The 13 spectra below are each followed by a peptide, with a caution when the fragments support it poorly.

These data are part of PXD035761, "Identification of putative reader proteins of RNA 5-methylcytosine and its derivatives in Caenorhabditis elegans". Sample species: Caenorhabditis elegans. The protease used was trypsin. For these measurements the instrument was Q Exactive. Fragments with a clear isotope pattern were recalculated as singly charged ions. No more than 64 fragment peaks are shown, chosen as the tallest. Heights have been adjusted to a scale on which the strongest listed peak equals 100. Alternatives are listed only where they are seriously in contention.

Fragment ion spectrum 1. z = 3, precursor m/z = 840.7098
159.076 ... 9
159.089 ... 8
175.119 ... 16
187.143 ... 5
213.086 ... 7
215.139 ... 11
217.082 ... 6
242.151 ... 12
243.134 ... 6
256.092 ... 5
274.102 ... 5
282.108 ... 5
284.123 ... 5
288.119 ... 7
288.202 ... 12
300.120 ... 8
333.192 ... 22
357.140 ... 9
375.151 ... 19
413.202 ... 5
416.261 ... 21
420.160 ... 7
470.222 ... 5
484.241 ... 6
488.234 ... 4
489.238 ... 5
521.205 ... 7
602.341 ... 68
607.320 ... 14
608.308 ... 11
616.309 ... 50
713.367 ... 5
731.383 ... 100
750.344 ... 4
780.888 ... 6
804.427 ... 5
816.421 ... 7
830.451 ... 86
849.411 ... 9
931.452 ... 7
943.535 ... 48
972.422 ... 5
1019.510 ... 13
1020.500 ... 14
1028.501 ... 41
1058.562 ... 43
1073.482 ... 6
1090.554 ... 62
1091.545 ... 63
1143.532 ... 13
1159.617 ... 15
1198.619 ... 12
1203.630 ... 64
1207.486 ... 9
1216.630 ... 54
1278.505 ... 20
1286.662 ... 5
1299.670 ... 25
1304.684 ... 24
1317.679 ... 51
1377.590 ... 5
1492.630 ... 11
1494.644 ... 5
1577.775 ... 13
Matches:
* C(+39.99)YITSQNHGYAVDPDSLPADWK: about even
Labelled peaks:
159.076 ... 9 "?"
159.089 ... 8 "imm W"
175.119 ... 16 "?"
187.143 ... 5 "?"
213.086 ... 7 "?"
215.139 ... 11 "?"
217.082 ... 6 "?"
242.151 ... 12 "?"
243.134 ... 6 "?"
256.092 ... 5 "?"
274.102 ... 5 "?"
282.108 ... 5 "?"
284.123 ... 5 "?"
288.119 ... 7 "?"
288.202 ... 12 "?"
300.120 ... 8 "?"
333.192 ... 22 "y2"
357.140 ... 9 "?"
375.151 ... 19 "?"
413.202 ... 5 "?"
416.261 ... 21 "?"
420.160 ... 7 "b3"
470.222 ... 5 "?"
484.241 ... 6 "?"
488.234 ... 4 "?"
489.238 ... 5 "?"
521.205 ... 7 "b4"
602.341 ... 68 "?"
607.320 ... 14 "?"
608.308 ... 11 "?"
616.309 ... 50 "y5"
713.367 ... 5 "?"
731.383 ... 100 "?"
750.344 ... 4 "?"
780.888 ... 6 "?"
804.427 ... 5 "?"
816.421 ... 7 "y7"
830.451 ... 86 "?"
849.411 ... 9 "?"
931.452 ... 7 "y8"
943.535 ... 48 "?"
972.422 ... 5 "?"
1019.510 ... 13 "?"
1020.500 ... 14 "?"
1028.501 ... 41 "y9"
1058.562 ... 43 "?"
1073.482 ... 6 "?"
1090.554 ... 62 "?"
1091.545 ... 63 "?"
1143.532 ... 13 "y10"
1159.617 ... 15 "?"
1198.619 ... 12 "?"
1203.630 ... 64 "?"
1207.486 ... 9 "b10"
1216.630 ... 54 "?"
1278.505 ... 20 "b11"
1286.662 ... 5 "?"
1299.670 ... 25 "?"
1304.684 ... 24 "?"
1317.679 ... 51 "?"
1377.590 ... 5 "b12"
1492.630 ... 11 "b13"
1494.644 ... 5 "?"
1577.775 ... 13 "?"

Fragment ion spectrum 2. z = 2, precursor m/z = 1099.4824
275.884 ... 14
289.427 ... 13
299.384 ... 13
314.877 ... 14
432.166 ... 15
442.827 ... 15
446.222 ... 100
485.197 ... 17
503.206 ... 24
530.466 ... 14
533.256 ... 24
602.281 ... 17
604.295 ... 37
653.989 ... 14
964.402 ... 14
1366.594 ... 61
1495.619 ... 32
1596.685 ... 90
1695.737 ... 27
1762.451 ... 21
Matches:
* AADSSAVTESSESASDVASPDSK: highly likely
Calculated monoisotopic mass: 2196.9506 Da
Precursor error: -0.2 ppm
Labelled peaks:
275.884 ... 14 "?"
289.427 ... 13 "?"
299.384 ... 13 "?"
314.877 ... 14 "?"
432.166 ... 15 "b5"
442.827 ... 15 "?"
446.222 ... 100 "y4"
485.197 ... 17 "b6-H2O"
503.206 ... 24 "b6"
530.466 ... 14 "?"
533.256 ... 24 "y5"
602.281 ... 17 "b7"
604.295 ... 37 "y6"
653.989 ... 14 "?"
964.402 ... 14 "?"
1366.594 ... 61 "y14"
1495.619 ... 32 "b16"
1596.685 ... 90 "y16"
1695.737 ... 27 "y17"
1762.451 ... 21 "?"

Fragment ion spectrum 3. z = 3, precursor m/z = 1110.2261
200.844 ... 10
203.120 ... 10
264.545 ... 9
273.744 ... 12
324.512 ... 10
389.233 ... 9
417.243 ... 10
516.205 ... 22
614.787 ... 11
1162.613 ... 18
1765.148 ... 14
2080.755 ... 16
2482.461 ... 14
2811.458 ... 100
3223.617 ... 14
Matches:
* GDAGGASPGYGLFLTAETTEGVIYQAEAISRPK selected as M+2: about even
Labelled peaks:
200.844 ... 10 "?"
203.120 ... 10 "?"
264.545 ... 9 "?"
273.744 ... 12 "?"
324.512 ... 10 "?"
389.233 ... 9 "?"
417.243 ... 10 "?"
516.205 ... 22 "b7"
614.787 ... 11 "?"
1162.613 ... 18 "y10"
1765.148 ... 14 "?"
2080.755 ... 16 "?"
2482.461 ... 14 "?"
2811.458 ... 100 "y26"
3223.617 ... 14 "?"

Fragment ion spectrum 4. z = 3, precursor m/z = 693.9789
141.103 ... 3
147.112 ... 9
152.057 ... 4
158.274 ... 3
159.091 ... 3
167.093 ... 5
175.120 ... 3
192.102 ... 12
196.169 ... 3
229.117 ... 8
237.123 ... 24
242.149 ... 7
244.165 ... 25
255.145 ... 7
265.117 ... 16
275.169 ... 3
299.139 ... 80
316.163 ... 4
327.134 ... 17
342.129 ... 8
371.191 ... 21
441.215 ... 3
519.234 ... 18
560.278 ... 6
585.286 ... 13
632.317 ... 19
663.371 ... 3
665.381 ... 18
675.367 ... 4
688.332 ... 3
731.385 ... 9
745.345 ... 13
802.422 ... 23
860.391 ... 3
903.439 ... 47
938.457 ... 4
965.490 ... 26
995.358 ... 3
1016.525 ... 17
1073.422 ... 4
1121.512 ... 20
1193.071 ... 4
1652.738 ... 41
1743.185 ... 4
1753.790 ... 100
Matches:
* YYTYDNTH(+57.02)YAVISC(+57.02)PR: more likely than not
* YYTYD(+57.02)NTHYAVISC(+57.02)PR: less likely
The doubt is over which residue is modified.
Labelled peaks (best match):
141.103 ... 3 "?"
147.112 ... 9 "?"
152.057 ... 4 "?"
158.274 ... 3 "?"
159.091 ... 3 "?"
167.093 ... 5 "?"
175.120 ... 3 "y1"
192.102 ... 12 "?"
196.169 ... 3 "?"
229.117 ... 8 "?"
237.123 ... 24 "int(YT-CO)"
242.149 ... 7 "?"
244.165 ... 25 "?"
255.145 ... 7 "y2-NH3"
265.117 ... 16 "int(YT)"
275.169 ... 3 "?"
299.139 ... 80 "a2"
316.163 ... 4 "?"
327.134 ... 17 "b2"
342.129 ... 8 "?"
371.191 ... 21 "?"
441.215 ... 3 "?"
519.234 ... 18 "y4"
560.278 ... 6 "?"
585.286 ... 13 "?"
632.317 ... 19 "y5"
663.371 ... 3 "?"
665.381 ... 18 "?"
675.367 ... 4 "?"
688.332 ... 3 "?"
731.385 ... 9 "y6"
745.345 ... 13 "y12(2+)"
802.422 ... 23 "y7"
860.391 ... 3 "?"
903.439 ... 47 "?"
938.457 ... 4 "?"
965.490 ... 26 "y8"
995.358 ... 3 "?"
1016.525 ... 17 "?"
1073.422 ... 4 "?"
1121.512 ... 20 "?"
1193.071 ... 4 "?"
1652.738 ... 41 "y13"
1743.185 ... 4 "?"
1753.790 ... 100 "y14"

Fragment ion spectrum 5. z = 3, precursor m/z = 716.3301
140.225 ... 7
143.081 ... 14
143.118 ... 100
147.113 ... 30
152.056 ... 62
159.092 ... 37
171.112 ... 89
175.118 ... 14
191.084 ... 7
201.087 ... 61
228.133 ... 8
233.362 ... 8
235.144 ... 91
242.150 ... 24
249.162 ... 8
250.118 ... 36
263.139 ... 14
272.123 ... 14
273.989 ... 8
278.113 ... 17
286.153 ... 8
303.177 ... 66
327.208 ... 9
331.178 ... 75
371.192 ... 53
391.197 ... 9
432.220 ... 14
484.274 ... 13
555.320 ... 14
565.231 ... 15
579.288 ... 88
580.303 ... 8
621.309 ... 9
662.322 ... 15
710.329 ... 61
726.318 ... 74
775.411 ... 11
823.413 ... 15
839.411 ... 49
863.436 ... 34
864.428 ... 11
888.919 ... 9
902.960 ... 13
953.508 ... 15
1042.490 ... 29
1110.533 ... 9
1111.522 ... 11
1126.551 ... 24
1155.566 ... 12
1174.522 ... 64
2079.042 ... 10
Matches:
* AVAEIAAESMN(+0.98)GYLM(+15.99)FEQR: highly likely
Calculated monoisotopic mass: 2145.9711 Da
Precursor error: -1.2 ppm
Labelled peaks:
140.225 ... 7 "?"
143.081 ... 14 "int(AA)"
143.118 ... 100 "a2"
147.113 ... 30 "?"
152.056 ... 62 "?"
159.092 ... 37 "?"
171.112 ... 89 "b2"
175.118 ... 14 "y1"
191.084 ... 7 "?"
201.087 ... 61 "int(AE)"
228.133 ... 8 "?"
233.362 ... 8 "?"
235.144 ... 91 "?"
242.150 ... 24 "b3"
249.162 ... 8 "?"
250.118 ... 36 "?"
263.139 ... 14 "?"
272.123 ... 14 "int(AAE)"
273.989 ... 8 "?"
278.113 ... 17 "?"
286.153 ... 8 "y2-NH3"
303.177 ... 66 "y2"
327.208 ... 9 "?"
331.178 ... 75 "?"
371.192 ... 53 "b4"
391.197 ... 9 "?"
432.220 ... 14 "y3"
484.274 ... 13 "b5"
555.320 ... 14 "b6"
565.231 ... 15 "?"
579.288 ... 88 "y4"
580.303 ... 8 "?"
621.309 ... 9 "?"
662.322 ... 15 "y5-CH4SO"
710.329 ... 61 "precursor-H2O(3+)"
726.318 ... 74 "y5"
775.411 ... 11 "y6-CH4SO"
823.413 ... 15 "?"
839.411 ... 49 "y6"
863.436 ... 34 "?"
864.428 ... 11 "?"
888.919 ... 9 "?"
902.960 ... 13 "?"
953.508 ... 15 "?"
1042.490 ... 29 "?"
1110.533 ... 9 "?"
1111.522 ... 11 "?"
1126.551 ... 24 "?"
1155.566 ... 12 "?"
1174.522 ... 64 "y9"
2079.042 ... 10 "?"

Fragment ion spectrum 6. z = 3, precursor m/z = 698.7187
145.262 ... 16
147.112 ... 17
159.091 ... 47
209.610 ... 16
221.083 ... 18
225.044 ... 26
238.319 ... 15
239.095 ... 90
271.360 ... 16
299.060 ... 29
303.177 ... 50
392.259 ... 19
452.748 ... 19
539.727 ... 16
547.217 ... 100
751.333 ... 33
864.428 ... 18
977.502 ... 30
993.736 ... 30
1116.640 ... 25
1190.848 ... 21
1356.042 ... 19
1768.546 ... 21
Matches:
* KEEHPLVAIVILDAFDQR selected as M+1: highly likely
Calculated monoisotopic mass: 2092.1317 Da
Labelled peaks:
145.262 ... 16 "?"
147.112 ... 17 "?"
159.091 ... 47 "?"
209.610 ... 16 "?"
221.083 ... 18 "?"
225.044 ... 26 "?"
238.319 ... 15 "?"
239.095 ... 90 "?"
271.360 ... 16 "?"
299.060 ... 29 "?"
303.177 ... 50 "y2"
392.259 ... 19 "?"
452.748 ... 19 "b8(2+)"
539.727 ... 16 "?"
547.217 ... 100 "?"
751.333 ... 33 "y6"
864.428 ... 18 "y7"
977.502 ... 30 "y8"
993.736 ... 30 "?"
1116.640 ... 25 "b10"
1190.848 ... 21 "?"
1356.042 ... 19 "?"
1768.546 ... 21 "?"

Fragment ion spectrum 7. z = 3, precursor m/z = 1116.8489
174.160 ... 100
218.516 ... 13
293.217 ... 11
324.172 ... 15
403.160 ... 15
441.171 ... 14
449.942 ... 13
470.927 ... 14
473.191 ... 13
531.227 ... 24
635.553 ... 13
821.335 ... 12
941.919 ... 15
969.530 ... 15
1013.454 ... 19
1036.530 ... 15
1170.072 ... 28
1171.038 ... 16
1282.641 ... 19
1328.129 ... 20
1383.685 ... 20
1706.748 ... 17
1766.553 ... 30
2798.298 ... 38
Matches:
* FGSEQGSGASTPVSIQSDNDTPTDFFSGLRDK selected as M+1: about even
Labelled peaks:
174.160 ... 100 "?"
218.516 ... 13 "?"
293.217 ... 11 "?"
324.172 ... 15 "?"
403.160 ... 15 "b4-H2O"
441.171 ... 14 "?"
449.942 ... 13 "?"
470.927 ... 14 "?"
473.191 ... 13 "?"
531.227 ... 24 "b5-H2O"
635.553 ... 13 "?"
821.335 ... 12 "b9"
941.919 ... 15 "?"
969.530 ... 15 "y8"
1013.454 ... 19 "?"
1036.530 ... 15 "?"
1170.072 ... 28 "y21(2+)"
1171.038 ... 16 "?"
1282.641 ... 19 "y11"
1328.129 ... 20 "y25(2+)"
1383.685 ... 20 "y12"
1706.748 ... 17 "?"
1766.553 ... 30 "?"
2798.298 ... 38 "?"

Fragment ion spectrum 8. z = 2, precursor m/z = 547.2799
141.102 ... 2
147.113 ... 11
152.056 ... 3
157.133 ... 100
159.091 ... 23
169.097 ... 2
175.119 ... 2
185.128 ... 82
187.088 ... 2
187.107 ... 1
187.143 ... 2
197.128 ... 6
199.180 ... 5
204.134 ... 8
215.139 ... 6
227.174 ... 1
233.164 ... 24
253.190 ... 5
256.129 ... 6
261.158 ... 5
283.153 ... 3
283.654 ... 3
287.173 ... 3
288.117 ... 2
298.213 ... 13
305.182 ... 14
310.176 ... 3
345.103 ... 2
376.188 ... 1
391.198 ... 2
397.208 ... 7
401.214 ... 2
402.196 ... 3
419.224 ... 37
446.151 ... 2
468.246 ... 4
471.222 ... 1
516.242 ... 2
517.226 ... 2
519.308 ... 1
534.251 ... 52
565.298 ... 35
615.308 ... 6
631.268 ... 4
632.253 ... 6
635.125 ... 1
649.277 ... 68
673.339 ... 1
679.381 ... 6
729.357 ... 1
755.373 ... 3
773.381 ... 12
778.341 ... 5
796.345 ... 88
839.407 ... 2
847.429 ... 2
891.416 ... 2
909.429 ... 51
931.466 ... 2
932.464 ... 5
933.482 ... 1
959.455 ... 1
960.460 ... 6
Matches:
* ALLFDN(+0.98)NTGK: highly likely
Calculated monoisotopic mass: 1092.5451 Da
Precursor error: +0.1 ppm
Labelled peaks:
141.102 ... 2 "?"
147.113 ... 11 "y1"
152.056 ... 3 "?"
157.133 ... 100 "a2"
159.091 ... 23 "?"
169.097 ... 2 "?"
175.119 ... 2 "?"
185.128 ... 82 "b2"
187.088 ... 2 "?"
187.107 ... 1 "y2-NH3"
187.143 ... 2 "?"
197.128 ... 6 "?"
199.180 ... 5 "int(LL-CO)"
204.134 ... 8 "y2"
215.139 ... 6 "?"
227.174 ... 1 "int(LL)"
233.164 ... 24 "int(LF-CO)"
253.190 ... 5 "?"
256.129 ... 6 "?"
261.158 ... 5 "int(LF)"
283.153 ... 3 "?"
283.654 ... 3 "?"
287.173 ... 3 "y3-H2O"
288.117 ... 2 "?"
298.213 ... 13 "b3"
305.182 ... 14 "y3"
310.176 ... 3 "?"
345.103 ... 2 "int(DN(+0.98)N)"
376.188 ... 1 "int(LFD)"
391.198 ... 2 "?"
397.208 ... 7 "?"
401.214 ... 2 "y4-H2O"
402.196 ... 3 "y4-NH3"
419.224 ... 37 "y4"
446.151 ... 2 "int(DN(+0.98)NT)"
468.246 ... 4 "?"
471.222 ... 1 "?"
516.242 ... 2 "y5-H2O"
517.226 ... 2 "y5-NH3"
519.308 ... 1 "?"
534.251 ... 52 "y5"
565.298 ... 35 "?"
615.308 ... 6 "?"
631.268 ... 4 "y6-H2O"
632.253 ... 6 "y6-NH3"
635.125 ... 1 "?"
649.277 ... 68 "y6"
673.339 ... 1 "?"
679.381 ... 6 "?"
729.357 ... 1 "?"
755.373 ... 3 "?"
773.381 ... 12 "?"
778.341 ... 5 "y7-H2O"
796.345 ... 88 "y7"
839.407 ... 2 "?"
847.429 ... 2 "?"
891.416 ... 2 "y8-H2O"
909.429 ... 51 "y8"
931.466 ... 2 "?"
932.464 ... 5 "?"
933.482 ... 1 "?"
959.455 ... 1 "?"
960.460 ... 6 "?"

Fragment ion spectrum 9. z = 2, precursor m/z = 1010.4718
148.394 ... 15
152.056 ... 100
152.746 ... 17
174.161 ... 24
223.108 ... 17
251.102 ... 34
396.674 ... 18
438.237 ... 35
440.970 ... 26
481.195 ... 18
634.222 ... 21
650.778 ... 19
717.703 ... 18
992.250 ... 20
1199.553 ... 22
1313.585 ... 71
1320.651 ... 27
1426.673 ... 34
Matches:
* SYETLLNDIESTTDGSFK: highly likely
Calculated monoisotopic mass: 2018.9320 Da
Precursor error: -1.5 ppm
Labelled peaks:
148.394 ... 15 "?"
152.056 ... 100 "?"
152.746 ... 17 "?"
174.161 ... 24 "?"
223.108 ... 17 "a2"
251.102 ... 34 "b2"
396.674 ... 18 "?"
438.237 ... 35 "y4"
440.970 ... 26 "?"
481.195 ... 18 "b4"
634.222 ... 21 "?"
650.778 ... 19 "?"
717.703 ... 18 "?"
992.250 ... 20 "?"
1199.553 ... 22 "y11"
1313.585 ... 71 "y12"
1320.651 ... 27 "?"
1426.673 ... 34 "y13"

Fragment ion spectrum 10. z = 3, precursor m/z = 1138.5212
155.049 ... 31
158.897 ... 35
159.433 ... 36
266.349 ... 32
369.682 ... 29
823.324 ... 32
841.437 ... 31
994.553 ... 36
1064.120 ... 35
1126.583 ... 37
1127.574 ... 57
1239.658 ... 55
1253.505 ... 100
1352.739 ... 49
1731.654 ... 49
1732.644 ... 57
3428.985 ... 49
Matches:
* LENLLREEELLEQAGEYESDLDSDDEETK selected as M+2: about even
Labelled peaks:
155.049 ... 31 "?"
158.897 ... 35 "?"
159.433 ... 36 "?"
266.349 ... 32 "?"
369.682 ... 29 "?"
823.324 ... 32 "y7"
841.437 ... 31 "?"
994.553 ... 36 "?"
1064.120 ... 35 "?"
1126.583 ... 37 "b9"
1127.574 ... 57 "?"
1239.658 ... 55 "b10"
1253.505 ... 100 "y11"
1352.739 ... 49 "b11"
1731.654 ... 49 "y15"
1732.644 ... 57 "y15 iso1"
3428.985 ... 49 "?"

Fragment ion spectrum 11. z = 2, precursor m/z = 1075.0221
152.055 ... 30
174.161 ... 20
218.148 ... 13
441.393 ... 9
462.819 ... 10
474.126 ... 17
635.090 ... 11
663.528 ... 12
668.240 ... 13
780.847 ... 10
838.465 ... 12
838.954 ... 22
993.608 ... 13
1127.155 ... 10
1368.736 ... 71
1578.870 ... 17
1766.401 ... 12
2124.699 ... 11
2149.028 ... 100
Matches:
* C(+39.99)SADGPPLPSPVHYVATQAAK: less likely
Labelled peaks:
152.055 ... 30 "?"
174.161 ... 20 "?"
218.148 ... 13 "y2"
441.393 ... 9 "?"
462.819 ... 10 "?"
474.126 ... 17 "b5"
635.090 ... 11 "?"
663.528 ... 12 "?"
668.240 ... 13 "b7"
780.847 ... 10 "b15(2+)"
838.465 ... 12 "y16(2+)"
838.954 ... 22 "?"
993.608 ... 13 "?"
1127.155 ... 10 "?"
1368.736 ... 71 "y13"
1578.870 ... 17 "y15"
1766.401 ... 12 "?"
2124.699 ... 11 "?"
2149.028 ... 100 "?"

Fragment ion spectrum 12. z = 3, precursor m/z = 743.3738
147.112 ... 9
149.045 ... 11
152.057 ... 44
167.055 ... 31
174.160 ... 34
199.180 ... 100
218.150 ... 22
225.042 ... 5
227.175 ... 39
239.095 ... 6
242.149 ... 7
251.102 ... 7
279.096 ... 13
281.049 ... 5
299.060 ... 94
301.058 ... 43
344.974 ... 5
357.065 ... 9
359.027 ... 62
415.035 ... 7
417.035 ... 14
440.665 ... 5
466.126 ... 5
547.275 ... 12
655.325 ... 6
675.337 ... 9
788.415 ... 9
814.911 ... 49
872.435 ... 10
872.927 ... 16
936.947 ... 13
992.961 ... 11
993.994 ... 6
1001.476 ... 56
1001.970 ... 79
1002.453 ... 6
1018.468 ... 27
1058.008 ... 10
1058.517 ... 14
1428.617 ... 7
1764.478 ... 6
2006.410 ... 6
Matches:
* LLEEN(+0.98)NRQLVDDLQAEEAK: highly likely
Calculated monoisotopic mass: 2227.0968 Da
Precursor error: +1.2 ppm
Labelled peaks:
147.112 ... 9 "y1"
149.045 ... 11 "?"
152.057 ... 44 "?"
167.055 ... 31 "?"
174.160 ... 34 "?"
199.180 ... 100 "a2"
218.150 ... 22 "y2"
225.042 ... 5 "?"
227.175 ... 39 "b2"
239.095 ... 6 "?"
242.149 ... 7 "int(QL)"
251.102 ... 7 "?"
279.096 ... 13 "?"
281.049 ... 5 "?"
299.060 ... 94 "?"
301.058 ... 43 "?"
344.974 ... 5 "?"
357.065 ... 9 "?"
359.027 ... 62 "?"
415.035 ... 7 "?"
417.035 ... 14 "?"
440.665 ... 5 "?"
466.126 ... 5 "?"
547.275 ... 12 "y5"
655.325 ... 6 "?"
675.337 ... 9 "y6"
788.415 ... 9 "y7"
814.911 ... 49 "y14(2+)"
872.435 ... 10 "y15(2+)"
872.927 ... 16 "?"
936.947 ... 13 "y16(2+)"
992.961 ... 11 "y17-NH3(2+)"
993.994 ... 6 "?"
1001.476 ... 56 "y17(2+)"
1001.970 ... 79 "y17(2+) iso1"
1002.453 ... 6 "?"
1018.468 ... 27 "y9"
1058.008 ... 10 "y18(2+)"
1058.517 ... 14 "y18(2+) iso1"
1428.617 ... 7 "?"
1764.478 ... 6 "?"
2006.410 ... 6 "?"

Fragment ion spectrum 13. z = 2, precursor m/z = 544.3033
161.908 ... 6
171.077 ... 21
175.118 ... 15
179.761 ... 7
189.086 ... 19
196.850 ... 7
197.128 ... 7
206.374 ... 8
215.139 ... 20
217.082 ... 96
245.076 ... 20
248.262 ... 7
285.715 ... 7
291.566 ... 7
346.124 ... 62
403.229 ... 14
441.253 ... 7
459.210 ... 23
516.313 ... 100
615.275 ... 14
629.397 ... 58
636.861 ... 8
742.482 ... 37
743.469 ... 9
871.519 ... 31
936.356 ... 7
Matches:
* TDELIILS(+27.99)R: highly likely
Calculated monoisotopic mass: 1086.5921 Da
Precursor error: -0.0 ppm
Labelled peaks:
161.908 ... 6 "?"
171.077 ... 21 "?"
175.118 ... 15 "y1"
179.761 ... 7 "?"
189.086 ... 19 "a2"
196.850 ... 7 "?"
197.128 ... 7 "?"
206.374 ... 8 "?"
215.139 ... 20 "?"
217.082 ... 96 "b2"
245.076 ... 20 "int(DE)"
248.262 ... 7 "?"
285.715 ... 7 "?"
291.566 ... 7 "?"
346.124 ... 62 "b3"
403.229 ... 14 "y3"
441.253 ... 7 "?"
459.210 ... 23 "b4"
516.313 ... 100 "y4"
615.275 ... 14 "?"
629.397 ... 58 "y5"
636.861 ... 8 "?"
742.482 ... 37 "y6"
743.469 ... 9 "?"
871.519 ... 31 "y7"
936.356 ... 7 "?"